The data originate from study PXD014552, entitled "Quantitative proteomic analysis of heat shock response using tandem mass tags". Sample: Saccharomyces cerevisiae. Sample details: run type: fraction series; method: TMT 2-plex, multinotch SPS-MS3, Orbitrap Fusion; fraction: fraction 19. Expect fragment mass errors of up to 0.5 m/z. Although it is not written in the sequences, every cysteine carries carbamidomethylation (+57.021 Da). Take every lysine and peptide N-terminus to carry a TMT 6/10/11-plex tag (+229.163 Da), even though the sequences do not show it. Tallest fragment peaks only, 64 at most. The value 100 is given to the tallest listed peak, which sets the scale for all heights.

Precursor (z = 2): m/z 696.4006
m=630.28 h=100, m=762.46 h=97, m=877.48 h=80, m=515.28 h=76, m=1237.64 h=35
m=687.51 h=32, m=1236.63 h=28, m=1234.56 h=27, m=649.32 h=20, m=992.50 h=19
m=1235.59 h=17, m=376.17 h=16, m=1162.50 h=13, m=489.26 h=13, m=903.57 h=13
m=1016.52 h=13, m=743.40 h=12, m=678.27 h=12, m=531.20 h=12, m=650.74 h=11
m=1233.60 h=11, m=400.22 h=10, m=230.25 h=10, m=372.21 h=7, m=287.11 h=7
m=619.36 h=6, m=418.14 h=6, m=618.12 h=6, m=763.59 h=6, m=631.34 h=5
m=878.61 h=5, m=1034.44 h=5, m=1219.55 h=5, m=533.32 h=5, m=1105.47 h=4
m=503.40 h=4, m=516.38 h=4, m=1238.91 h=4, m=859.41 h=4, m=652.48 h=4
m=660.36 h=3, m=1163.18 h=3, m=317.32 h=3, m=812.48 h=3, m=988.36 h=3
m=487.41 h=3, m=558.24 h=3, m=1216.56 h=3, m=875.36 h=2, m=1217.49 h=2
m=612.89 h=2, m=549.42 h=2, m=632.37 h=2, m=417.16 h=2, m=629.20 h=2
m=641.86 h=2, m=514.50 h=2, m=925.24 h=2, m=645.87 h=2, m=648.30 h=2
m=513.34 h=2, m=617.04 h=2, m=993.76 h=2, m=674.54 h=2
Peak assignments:
b4	630.28
y4	762.46
y5	877.48
b3	515.28
p-18^2	687.51
y3	649.32
y6	992.50
y1	376.17
y2	489.26
b6	903.57
b7	1016.52
b5	743.40
b2	400.22
a2	372.21
b1	287.11
y4 M+1	763.59
y5 M+1	878.61
y7	1105.47
b3 M+1	516.38
y5-18	859.41
a3	487.41
Assignment: GIDDLCLK, 99%
Mods: only the fixed ones
Formula: C55[13C]8H108N12[15N]2O18S
Explained intensity: 66%
Species: Saccharomyces cerevisiae
Measured neutral mass: 1390.787 Da
Residues the ladder does not order: none